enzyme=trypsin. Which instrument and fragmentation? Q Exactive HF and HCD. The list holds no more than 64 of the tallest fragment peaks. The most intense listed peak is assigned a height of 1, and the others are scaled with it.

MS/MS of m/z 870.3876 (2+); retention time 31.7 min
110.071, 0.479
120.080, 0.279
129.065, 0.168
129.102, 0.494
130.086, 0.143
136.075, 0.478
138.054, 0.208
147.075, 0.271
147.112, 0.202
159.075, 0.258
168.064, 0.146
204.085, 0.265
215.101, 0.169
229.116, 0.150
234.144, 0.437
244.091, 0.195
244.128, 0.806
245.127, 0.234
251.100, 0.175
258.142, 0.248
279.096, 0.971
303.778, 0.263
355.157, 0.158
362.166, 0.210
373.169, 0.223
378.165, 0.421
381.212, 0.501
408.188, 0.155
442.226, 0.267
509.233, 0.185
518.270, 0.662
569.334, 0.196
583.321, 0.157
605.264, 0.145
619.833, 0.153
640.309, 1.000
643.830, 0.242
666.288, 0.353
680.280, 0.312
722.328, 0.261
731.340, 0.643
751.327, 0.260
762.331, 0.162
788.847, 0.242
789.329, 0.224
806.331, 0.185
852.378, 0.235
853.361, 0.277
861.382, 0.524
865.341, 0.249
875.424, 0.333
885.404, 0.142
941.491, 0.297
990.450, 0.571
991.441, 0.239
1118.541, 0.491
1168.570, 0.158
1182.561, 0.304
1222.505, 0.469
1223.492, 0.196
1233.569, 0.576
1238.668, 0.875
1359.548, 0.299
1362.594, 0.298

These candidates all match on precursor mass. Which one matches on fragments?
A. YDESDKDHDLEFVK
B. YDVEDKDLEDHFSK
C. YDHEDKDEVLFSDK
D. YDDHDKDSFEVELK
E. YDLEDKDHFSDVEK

YDVEDKDLEDHFSK, choice B. How many b and y ions does each candidate match? 4 for A, 18 for B, 4 for C, 4 for D and 4 for E.

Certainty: 99%
Fragment matches:
110.07,immonium H
120.08,immonium F
129.10,y1-H2O
130.09,y1-NH3
136.08,immonium Y
147.11,y1
215.10,internal DV
229.12,internal VE
234.14,y2
244.13,internal DK
251.10,a2
279.10,b2
355.16,internal EDK-H2O
373.17,internal EDK
378.17,b3
381.21,y3
518.27,y4
680.28,b11++
722.33,y12-H2O++
731.34,y12++
762.33,y6
788.85,y13++
861.38,precursor-H2O++
865.34,b7
875.42,y7
990.45,y8
1118.54,y9
1222.51,b10
1233.57,y10
1359.55,b11
1362.59,y11